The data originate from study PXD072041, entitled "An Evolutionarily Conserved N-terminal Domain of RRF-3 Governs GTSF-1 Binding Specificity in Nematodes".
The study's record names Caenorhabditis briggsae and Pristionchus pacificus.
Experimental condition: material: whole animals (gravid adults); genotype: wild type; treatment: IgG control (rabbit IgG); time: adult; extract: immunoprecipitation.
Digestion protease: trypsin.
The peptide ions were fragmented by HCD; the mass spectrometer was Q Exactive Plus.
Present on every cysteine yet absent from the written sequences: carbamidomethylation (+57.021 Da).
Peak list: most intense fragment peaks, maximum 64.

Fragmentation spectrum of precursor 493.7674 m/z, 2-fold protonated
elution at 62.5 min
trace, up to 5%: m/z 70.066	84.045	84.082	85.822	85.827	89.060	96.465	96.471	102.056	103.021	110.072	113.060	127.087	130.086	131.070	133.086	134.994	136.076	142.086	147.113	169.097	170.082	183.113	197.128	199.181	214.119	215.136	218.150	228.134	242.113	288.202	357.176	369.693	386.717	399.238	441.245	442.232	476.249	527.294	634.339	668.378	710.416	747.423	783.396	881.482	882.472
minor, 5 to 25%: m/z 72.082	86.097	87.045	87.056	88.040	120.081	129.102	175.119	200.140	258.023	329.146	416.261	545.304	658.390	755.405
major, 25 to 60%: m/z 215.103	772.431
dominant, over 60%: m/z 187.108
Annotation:
V immonium	72.082
E-H2O immonium	84.045
L/I immonium	86.097
N immonium	87.056
a1	88.040
E immonium	102.056
y1	175.119
a2	187.108
int. NL-CO	200.140
int. VN	214.119
b2	215.103
int. NL	228.134
y2	288.202
b3	329.146
int. NLE	357.176
y6 2+	386.717
y3-NH3	399.238
y3	416.261
b4	442.232
y4-H2O	527.294
y4	545.304
y5	658.390
y6-NH3	755.405
y6	772.431
Top candidate: DVNLEQLR - 99%
Molecular formula: C41H71N13O15; Calculated mass: 985.5193 Da; Share of listed intensity explained: 77%; Bonds covered: 6 of 7; From protein: Atad-3 (WBGene00112230, A0A2A6B7N8); Species: Pristionchus pacificus; Precursor neutral mass: 985.520 Da